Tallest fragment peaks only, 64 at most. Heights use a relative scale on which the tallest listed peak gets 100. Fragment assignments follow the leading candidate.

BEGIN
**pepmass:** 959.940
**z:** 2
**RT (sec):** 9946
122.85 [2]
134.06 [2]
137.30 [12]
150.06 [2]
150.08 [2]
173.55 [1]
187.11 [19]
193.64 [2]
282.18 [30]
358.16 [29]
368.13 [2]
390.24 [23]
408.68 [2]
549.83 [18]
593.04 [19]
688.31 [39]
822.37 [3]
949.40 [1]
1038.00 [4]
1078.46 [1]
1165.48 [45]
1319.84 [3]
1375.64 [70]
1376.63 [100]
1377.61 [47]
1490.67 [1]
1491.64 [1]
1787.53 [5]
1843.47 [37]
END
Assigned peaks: y7+ 949.40 | y8+ 1078.46 | y9+ 1165.48 | y11+ 1375.64 | y11++ 688.31 | y12+ 1490.67 | b2+ 187.11 | b3-H2O+ 282.18
Possible peptides:
1) VSIEDPLSEDEWDAWK, strong
Modifications: none
Molecular formula: C86H123N19O31
Theoretical neutral mass: 1917.8632 Da
Explained intensity: 40%
Bonds covered: 6 of 15
Termini: one end was not made by the enzyme
Residues whose order the peaks leave open: V1-S2, I3-E4, P6-L7, D10-K16

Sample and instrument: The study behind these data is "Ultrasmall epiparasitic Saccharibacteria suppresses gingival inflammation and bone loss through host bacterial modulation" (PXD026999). The sample material stems from Schaalia odontolytica. Recorded for this sample: material: cell wall; medium: brain heart infusion (BHI) broth; time: 24 h growth; extract: mutanolysin-released cell wall proteins. Peptides were produced with trypsin as the protease. MS used: Orbitrap Fusion.